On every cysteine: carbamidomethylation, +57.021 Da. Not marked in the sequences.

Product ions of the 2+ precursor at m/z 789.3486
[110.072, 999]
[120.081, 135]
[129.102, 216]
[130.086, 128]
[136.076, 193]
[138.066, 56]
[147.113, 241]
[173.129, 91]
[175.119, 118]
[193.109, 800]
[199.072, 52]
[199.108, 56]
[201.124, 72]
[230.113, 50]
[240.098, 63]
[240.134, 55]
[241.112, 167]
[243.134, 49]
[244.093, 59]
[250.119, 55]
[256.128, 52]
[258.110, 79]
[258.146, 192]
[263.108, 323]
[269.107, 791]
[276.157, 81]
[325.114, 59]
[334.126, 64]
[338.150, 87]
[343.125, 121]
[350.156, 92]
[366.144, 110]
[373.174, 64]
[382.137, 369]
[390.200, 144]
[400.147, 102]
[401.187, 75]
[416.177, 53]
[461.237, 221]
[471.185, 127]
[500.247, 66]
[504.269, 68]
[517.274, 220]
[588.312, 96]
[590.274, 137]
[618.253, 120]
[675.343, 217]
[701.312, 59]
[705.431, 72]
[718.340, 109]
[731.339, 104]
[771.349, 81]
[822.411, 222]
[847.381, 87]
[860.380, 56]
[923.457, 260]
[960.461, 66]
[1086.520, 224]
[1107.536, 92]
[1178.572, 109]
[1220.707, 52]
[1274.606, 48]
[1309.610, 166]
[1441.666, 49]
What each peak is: 175.119 = y1 +R; 517.274 = y5; 588.312 = y6 +A; 675.343 = y7 +S; 822.411 = y8 +F; 923.457 = y9 +T; 1086.520 = y10 +Y; 500.247 = y5-NH3; 199.072 = b2-H2O; 343.125 = b4-H2O; 256.128 = SAP internal; 120.081 = immonium F; 136.076 = immonium Y
Best candidate: ESSGMYTFSAPTSGR, 99%
PTMs: none; Chemical formula: C66H100N18O25S; Calculated monoisotopic mass: 1576.6828 Da; Error: -0.1 ppm; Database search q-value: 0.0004; Neutral mass: 1576.683 Da; Residues whose order the peaks leave open: E1-M5, P11-G14

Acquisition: The study covers Spodoptera frugiperda and Trichoplusia ni. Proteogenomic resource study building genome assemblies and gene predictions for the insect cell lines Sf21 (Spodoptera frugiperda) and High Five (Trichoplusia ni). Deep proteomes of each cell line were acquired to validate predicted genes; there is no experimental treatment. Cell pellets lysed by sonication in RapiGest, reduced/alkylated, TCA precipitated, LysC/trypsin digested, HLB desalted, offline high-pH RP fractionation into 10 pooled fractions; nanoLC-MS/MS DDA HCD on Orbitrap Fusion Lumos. Recorded for this sample: strain: Sf21; material: cells; extract: tryptic peptides, high pH reversed-phase prefractionated; method: MaxQuant Andromeda peak list, HCD FTMS. Proteins were proteolysed with trypsin. Where isotope peaks gave a fragment's charge, it was converted to its singly charged m/z.